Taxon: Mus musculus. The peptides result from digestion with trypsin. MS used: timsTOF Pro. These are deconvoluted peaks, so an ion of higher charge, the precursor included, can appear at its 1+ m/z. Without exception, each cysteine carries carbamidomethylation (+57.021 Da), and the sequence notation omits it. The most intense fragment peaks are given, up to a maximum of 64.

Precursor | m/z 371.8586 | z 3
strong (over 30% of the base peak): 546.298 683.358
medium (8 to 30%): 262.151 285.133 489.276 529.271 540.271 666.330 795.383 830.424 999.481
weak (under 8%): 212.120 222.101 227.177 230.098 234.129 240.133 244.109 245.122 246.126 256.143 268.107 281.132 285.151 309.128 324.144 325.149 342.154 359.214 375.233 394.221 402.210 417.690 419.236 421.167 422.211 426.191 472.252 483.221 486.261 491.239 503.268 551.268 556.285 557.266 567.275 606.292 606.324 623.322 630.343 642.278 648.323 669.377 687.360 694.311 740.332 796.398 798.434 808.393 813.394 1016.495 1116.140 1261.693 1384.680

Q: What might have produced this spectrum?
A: PWFHGNISR, probability 0.99

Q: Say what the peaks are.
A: 245.122: y_2-NH3, 256.143: a_2, 262.151: y_2, 285.133: int(FH), 309.128: int(HGN), 342.154: int(FHG), 375.233: y_3, 422.211: int(HGNI), 472.252: y_4-NH3, 489.276: y_4, 529.271: y_5-NH3, 546.298: y_5, 666.330: y_6-NH3, 683.358: y_6, 813.394: y_7-NH3, 830.424: y_7, 999.481: y_8-NH3, 1016.495: y_8